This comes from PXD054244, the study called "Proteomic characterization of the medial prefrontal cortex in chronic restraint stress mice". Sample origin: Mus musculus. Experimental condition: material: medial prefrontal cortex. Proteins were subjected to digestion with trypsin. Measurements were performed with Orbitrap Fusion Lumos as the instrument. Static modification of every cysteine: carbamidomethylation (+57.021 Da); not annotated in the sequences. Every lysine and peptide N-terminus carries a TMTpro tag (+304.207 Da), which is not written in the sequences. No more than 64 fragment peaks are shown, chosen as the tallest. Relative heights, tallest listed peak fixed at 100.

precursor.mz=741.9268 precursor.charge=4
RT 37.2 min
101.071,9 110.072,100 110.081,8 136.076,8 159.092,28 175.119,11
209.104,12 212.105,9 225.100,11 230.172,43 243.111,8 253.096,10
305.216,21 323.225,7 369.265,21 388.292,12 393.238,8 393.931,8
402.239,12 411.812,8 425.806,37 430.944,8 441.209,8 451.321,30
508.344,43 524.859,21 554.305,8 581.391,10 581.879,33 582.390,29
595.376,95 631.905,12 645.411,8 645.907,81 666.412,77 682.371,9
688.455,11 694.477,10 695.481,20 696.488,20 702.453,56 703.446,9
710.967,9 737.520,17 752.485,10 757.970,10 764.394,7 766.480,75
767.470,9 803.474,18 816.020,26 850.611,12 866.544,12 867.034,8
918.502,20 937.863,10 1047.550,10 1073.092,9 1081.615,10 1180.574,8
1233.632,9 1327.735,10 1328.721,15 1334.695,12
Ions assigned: y1 +K 451.32, y2 +G 508.34, y3 +S 595.38, y4 +A 666.41, y5 +H 803.47, y5²⁺ 402.24, y6 +D 918.50, y7 +E 1047.55, y8 +W 1233.63, b1 +K 737.52, b1²⁺ 369.27, b2 +L 850.61, b2²⁺ 425.81, b4²⁺ +PT 524.86, b5²⁺ +N 581.88, b6²⁺ +Q 645.91, b7²⁺ +L 702.45, b8²⁺ +Q 766.48, b9²⁺ +V 816.02, b10²⁺ +T 866.54, b13²⁺ +WED 1081.62, y5-H2O²⁺ 393.24, b8-NH3²⁺ 757.97, b13-NH3²⁺ 1073.09, internal-HA 209.10, internal-DH-CO 225.10, internal-NQ 243.11, internal-DH 253.10, internal-PTNQ 441.21, Imm-Q 101.07, Imm-H 110.07, Imm-W 159.09, intact tag 305.22
Match: KLPTNQLQVTWEDHASGK
Confidence: 0.99
Other possibilities: none
Mods: only the fixed ones
Monoisotopic mass: 2963.6650 Da
Mass error: +4.4 ppm
Intensity explained: 72%
Backbone bonds with an ion: 16 of 17
From protein: Thioredoxin reductase 2, mitochondrial (Txnrd2, Q9JLT4)
Protein's organism: Mus musculus
Precursor neutral mass: 2963.678 Da
Order taken from the database: P3-T4